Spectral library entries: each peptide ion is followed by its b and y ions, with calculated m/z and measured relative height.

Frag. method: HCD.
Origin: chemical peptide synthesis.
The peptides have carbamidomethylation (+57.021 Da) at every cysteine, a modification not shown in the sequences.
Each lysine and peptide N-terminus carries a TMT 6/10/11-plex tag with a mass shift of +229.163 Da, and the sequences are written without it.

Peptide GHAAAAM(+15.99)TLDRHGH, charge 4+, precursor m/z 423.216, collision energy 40
424.251 = 100.0 b(2)
212.629 = 72.0 b(2)²⁺
248.147 = 47.0 b(3)²⁺
283.666 = 42.0 b(4)²⁺
156.077 = 41.0 y(1)
287.192 = 33.0 b(1)
319.185 = 30.0 b(5)²⁺
213.098 = 20.0 y(2)
495.288 = 13.0 b(3)
621.285 = 11.0 y(5)
506.258 = 10.0 y(4)
354.703 = 9.0 b(6)²⁺
350.157 = 8.0 y(3)
566.325 = 8.0 b(4)
734.369 = 8.0 y(6)
835.417 = 7.0 y(7)
367.688 = 5.0 y(6)²⁺
418.212 = 5.0 y(7)²⁺
637.362 = 4.0 b(5)
253.633 = 3.0 y(4)²⁺
428.221 = 2.0 b(7)²⁺
708.399 = 2.0 b(6)
311.146 = 1.0 y(5)²⁺

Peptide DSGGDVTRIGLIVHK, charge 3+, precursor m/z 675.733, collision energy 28
682.951 = 100.0 y(10)²⁺
376.276 = 66.7 y(1)
661.299 = 66.7 b(5)
841.002 = 53.3 y(14)²⁺
513.335 = 40.0 y(2)
345.197 = 26.7 b(1)
612.403 = 26.7 y(3)
825.462 = 26.7 b(14)²⁺
509.262 = 20.0 b(8)²⁺
756.933 = 20.0 b(13)²⁺
650.857 = 13.3 b(11)²⁺
707.399 = 13.3 b(12)²⁺
725.487 = 13.3 y(4)
760.367 = 13.3 b(6)
895.593 = 13.3 y(6)
1008.677 = 13.3 y(7)
257.171 = 6.7 y(2)²⁺
797.486 = 6.7 y(13)²⁺

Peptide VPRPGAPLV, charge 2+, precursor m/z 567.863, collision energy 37
806.488 = 100.0 y(8)
329.239 = 94.0 b(1)
328.223 = 50.0 y(3)
807.504 = 45.0 b(6)
509.324 = 27.0 b(8)²⁺
452.782 = 25.0 b(7)²⁺
404.256 = 23.0 b(6)²⁺
553.334 = 18.0 y(6)
231.170 = 17.0 y(2)
368.737 = 11.0 b(5)²⁺
582.393 = 7.0 b(3)
118.086 = 4.0 y(1)
399.260 = 3.0 y(4)
340.226 = 2.0 b(4)²⁺
403.748 = 1.0 y(8)²⁺
736.467 = 1.0 b(5)
1017.641 = 1.0 b(8)

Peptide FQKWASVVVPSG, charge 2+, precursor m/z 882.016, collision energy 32
702.924 = 100.0 b(8)²⁺
752.458 = 64.0 b(9)²⁺
653.390 = 50.0 b(7)²⁺
603.855 = 19.0 b(6)²⁺
260.124 = 17.0 y(3)
1503.909 = 10.0 b(9)
1404.840 = 9.0 b(8)
1305.772 = 5.0 b(7)
359.193 = 3.0 y(4)
1206.703 = 3.0 b(6)
862.555 = 2.0 b(3)
1048.634 = 2.0 b(4)
1119.672 = 2.0 b(5)
844.500 = 1.0 b(11)²⁺

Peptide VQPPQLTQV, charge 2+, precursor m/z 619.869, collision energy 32
457.297 = 100.0 b(2)
779.461 = 71.0 b(5)
892.545 = 28.0 b(6)
993.593 = 20.0 b(7)
246.145 = 14.0 y(2)
329.239 = 11.0 b(1)
347.193 = 9.0 y(3)
554.350 = 9.0 b(3)
782.441 = 5.0 y(7)
118.086 = 2.0 y(1)

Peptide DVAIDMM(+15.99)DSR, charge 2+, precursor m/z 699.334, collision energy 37
262.151 = 100.0 y(2)
743.414 = 57.0 b(5)
345.197 = 30.0 b(1)
515.303 = 30.0 b(3)
175.119 = 24.0 y(1)
444.266 = 17.0 b(2)
628.387 = 17.0 b(4)
874.454 = 10.0 b(6)
655.254 = 5.0 y(5)
377.178 = 4.0 y(3)
1136.516 = 2.0 b(8)
954.402 = 1.0 y(8)
1053.470 = 1.0 y(9)

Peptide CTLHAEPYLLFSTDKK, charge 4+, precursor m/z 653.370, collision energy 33
471.239 = 100.0 b(6)²⁺
835.500 = 91.0 y(10)²⁺
371.199 = 89.0 b(4)²⁺
592.358 = 82.0 y(6)²⁺
648.900 = 76.0 y(7)²⁺
406.718 = 53.0 b(5)²⁺
705.442 = 43.0 y(8)²⁺
604.333 = 40.0 b(3)
518.824 = 32.0 y(5)²⁺
367.270 = 31.0 y(2)²⁺
601.297 = 24.0 b(8)²⁺
376.276 = 22.0 y(1)
941.471 = 20.0 b(6)
519.766 = 19.0 b(7)²⁺
786.974 = 18.0 y(9)²⁺
657.839 = 16.0 b(9)²⁺
557.336 = 14.0 y(10)³⁺
741.392 = 12.0 b(4)
900.021 = 12.0 y(11)²⁺
475.308 = 9.0 y(4)²⁺
812.429 = 9.0 b(5)
935.540 = 9.0 y(12)²⁺
491.249 = 8.0 b(2)
714.381 = 7.0 b(10)²⁺
669.715 = 5.0 y(13)³⁺
733.534 = 5.0 y(2)
1036.640 = 4.0 y(5)
424.784 = 3.0 y(3)²⁺
1183.709 = 3.0 y(6)